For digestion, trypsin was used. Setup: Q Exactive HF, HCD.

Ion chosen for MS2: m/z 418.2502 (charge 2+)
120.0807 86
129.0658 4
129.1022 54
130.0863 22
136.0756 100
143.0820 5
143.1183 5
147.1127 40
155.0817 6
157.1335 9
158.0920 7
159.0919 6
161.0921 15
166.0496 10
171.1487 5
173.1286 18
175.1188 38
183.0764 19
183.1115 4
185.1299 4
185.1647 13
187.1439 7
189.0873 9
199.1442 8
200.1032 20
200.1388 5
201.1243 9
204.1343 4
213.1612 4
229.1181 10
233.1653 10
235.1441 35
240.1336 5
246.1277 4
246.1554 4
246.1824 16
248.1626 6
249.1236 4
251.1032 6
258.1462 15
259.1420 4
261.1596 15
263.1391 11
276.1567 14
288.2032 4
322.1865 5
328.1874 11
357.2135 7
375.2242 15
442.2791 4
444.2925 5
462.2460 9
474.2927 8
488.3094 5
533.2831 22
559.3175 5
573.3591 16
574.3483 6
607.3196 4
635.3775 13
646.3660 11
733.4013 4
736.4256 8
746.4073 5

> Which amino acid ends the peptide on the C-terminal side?
K (lysine).

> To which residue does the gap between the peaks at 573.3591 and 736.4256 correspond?
Subtraction gives 163.0665, which matches the residue mass of tyrosine (Y) (163.0633).

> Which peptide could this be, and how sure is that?
VYVVEVK
Confidence: 99%

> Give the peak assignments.
y1 +K = 147.1127; y2 +V = 246.1824; y3 +E = 375.2242; y4 +V = 474.2927; y5 +V = 573.3591; y6 +Y = 736.4256; b2 +VY = 263.1391; y1-H2O = 129.1022; y1-NH3 = 130.0863; y3-H2O = 357.2135; a2 = 235.1441; int. VVE = 328.1874; Y immonium = 136.0756